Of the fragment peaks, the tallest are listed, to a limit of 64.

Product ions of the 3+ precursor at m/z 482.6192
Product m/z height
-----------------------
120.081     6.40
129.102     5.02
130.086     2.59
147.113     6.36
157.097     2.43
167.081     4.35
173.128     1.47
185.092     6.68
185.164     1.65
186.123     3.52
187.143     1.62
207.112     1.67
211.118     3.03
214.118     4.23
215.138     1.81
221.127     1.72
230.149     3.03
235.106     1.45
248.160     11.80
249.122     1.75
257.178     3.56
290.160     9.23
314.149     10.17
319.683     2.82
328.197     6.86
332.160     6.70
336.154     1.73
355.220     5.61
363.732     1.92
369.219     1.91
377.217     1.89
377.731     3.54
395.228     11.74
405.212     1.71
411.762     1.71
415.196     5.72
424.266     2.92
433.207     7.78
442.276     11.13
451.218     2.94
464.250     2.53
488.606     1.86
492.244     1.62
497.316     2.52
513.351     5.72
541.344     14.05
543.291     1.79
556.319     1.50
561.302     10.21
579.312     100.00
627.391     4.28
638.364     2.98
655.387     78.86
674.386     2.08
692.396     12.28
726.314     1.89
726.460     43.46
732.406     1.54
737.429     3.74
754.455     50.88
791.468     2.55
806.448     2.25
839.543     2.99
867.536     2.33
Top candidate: ARLTVNVLPSFTK
Reliability: very strong
Formula: C66H112N18O18; Error: -3.1 ppm; Intensity explained: 92%; Source protein: Leucine-rich repeats and immunoglobulin-like domains protein 1 (LRIG1, Q96JA1); Residues: 591-603; Order taken from the database: A1-T4, P9-S10
Annotated peaks:
120.081	F immonium
129.102	y1-H2O
130.086	y1-NH3
147.113	y1
157.097	int(PS-CO)
167.081	int(PS-H2O)
185.092	int(PS)
186.123	int(VN-CO)
187.143	int(LT-CO)
207.112	int(SF-CO)
211.118	b2-NH3
214.118	int(VN)
215.138	int(LT)
221.127	int(FT-CO)
230.149	y2-H2O
235.106	int(SF)
248.160	y2
249.122	int(FT)
290.160	y5^2+
314.149	int(PSF-H2O)
319.683	b6-NH3^2+
328.197	b6^2+
332.160	int(PSF)
336.154	int(SFT)
369.219	b7-NH3^2+
377.217	y3-H2O
377.731	b7^2+
395.228	y3
424.266	b4-H2O
433.207	int(PSFT)
442.276	b4
464.250	y4-H2O
513.351	a5
541.344	b5
561.302	y5-H2O
579.312	y5
627.391	a6
638.364	b6-NH3
655.387	b6
674.386	y6-H2O
692.396	y6
726.460	a7
737.429	b7-NH3
754.455	b7
791.468	y7
839.543	a8
867.536	b8

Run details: Taxon: Homo sapiens. Enzyme used for proteolysis: trypsin. Which fragmentation method? HCD.